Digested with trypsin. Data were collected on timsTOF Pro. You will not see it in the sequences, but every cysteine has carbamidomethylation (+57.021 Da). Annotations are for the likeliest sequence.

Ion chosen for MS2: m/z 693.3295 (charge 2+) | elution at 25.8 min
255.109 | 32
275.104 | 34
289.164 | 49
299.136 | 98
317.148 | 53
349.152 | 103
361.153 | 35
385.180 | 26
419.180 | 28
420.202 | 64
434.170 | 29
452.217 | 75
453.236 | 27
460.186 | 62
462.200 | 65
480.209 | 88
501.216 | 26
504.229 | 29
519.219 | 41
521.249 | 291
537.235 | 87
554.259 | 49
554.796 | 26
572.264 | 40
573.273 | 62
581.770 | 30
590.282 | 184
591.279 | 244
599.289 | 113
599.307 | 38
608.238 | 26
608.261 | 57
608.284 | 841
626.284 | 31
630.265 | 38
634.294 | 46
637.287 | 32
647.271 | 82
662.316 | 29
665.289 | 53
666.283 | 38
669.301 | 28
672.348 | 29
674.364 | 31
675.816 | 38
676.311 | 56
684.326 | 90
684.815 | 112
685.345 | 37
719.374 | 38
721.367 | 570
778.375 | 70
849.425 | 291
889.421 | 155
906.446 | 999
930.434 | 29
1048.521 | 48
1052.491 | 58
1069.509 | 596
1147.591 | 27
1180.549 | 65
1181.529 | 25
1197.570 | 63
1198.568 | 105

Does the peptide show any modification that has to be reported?
Negative.

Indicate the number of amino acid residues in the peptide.
12 residues.

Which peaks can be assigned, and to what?
y2 289.164, y3 420.202, y4 521.249, y5 608.284, y6 721.367, y7 849.425, y8 906.446, y9 1069.509, y10 1197.570, y10 2+ 599.289, b3 317.148, b4 480.209, b5 537.235, b6 665.289, b7 778.375, y4-NH3 504.229, y8-NH3 889.421, y9-NH3 1052.491, y10-NH3 1180.549, y11-NH3 2+ 634.294, b3-H2O 299.136, b4-H2O 462.200, b5-H2O 519.219, a4 452.217, parent-H2O 2+ 684.326, parent-NH3 2+ 684.815, int(QYG) 349.152, int(STMN) 434.170

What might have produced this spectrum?
TSQYGQLSTMNR, 0.99

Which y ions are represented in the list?
y2, y3, y4, y5, y6, y7, y8, y9 and y10.

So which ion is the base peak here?
The annotation at m/z 906.446 is y8, which stands for the last 8 residues (GQLSTMNR), charge 1+.

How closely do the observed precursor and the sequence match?
Calculated m/z: 693.3275; error: +2.8 ppm.

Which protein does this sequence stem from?
Acetohydroxy-acid reductoisomerase (ilv3, A0A4V6MB81), residues 257 to 268; it is shared, with other genes numbering 8.